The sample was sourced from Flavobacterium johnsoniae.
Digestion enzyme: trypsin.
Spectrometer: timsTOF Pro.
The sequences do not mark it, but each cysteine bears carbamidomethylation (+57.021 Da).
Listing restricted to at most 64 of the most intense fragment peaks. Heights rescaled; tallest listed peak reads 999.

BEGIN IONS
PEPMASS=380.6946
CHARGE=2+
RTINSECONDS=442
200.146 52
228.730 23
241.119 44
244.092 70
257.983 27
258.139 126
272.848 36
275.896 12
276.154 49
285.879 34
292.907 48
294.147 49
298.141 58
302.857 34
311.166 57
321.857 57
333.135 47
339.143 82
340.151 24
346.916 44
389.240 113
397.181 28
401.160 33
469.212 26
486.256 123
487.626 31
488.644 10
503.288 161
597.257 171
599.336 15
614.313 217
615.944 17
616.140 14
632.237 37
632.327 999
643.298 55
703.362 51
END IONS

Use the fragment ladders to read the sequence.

The 2+ precursor at m/z 380.6946 corresponds to a neutral mass of 759.375 Da.

y ions read from the C-terminal end; the starting point is water plus a proton (19.018):
y2 276.154: +257.136 = possibly A + W, or E + K, or R + T
y3 389.240: +113.086 = L/I
y4 503.288: +114.048 = N
y5 632.327: +129.039 = E
y6 703.362: +71.035 = A
MH+ exceeds the last y ion by 57.02, corresponding to G

What the steps support is GAENL<257.136>; they leave the rest open. Leu and Ile weigh the same, so both are written L.

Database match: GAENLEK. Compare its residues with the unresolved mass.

257.136 Da is EK, whose residues add up to 257.138.
Its calculated mass is 759.376 Da, and the precursor gives 759.375.

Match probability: 0.99
Labelled peaks:
y5+: 632.327
y5-H2O+: 614.313
b6-NH3+: 597.257
y4+: 503.288
y4-NH3+: 486.256
y3+: 389.240
internal-EN: 244.092
y6+: 703.362
y2+: 276.154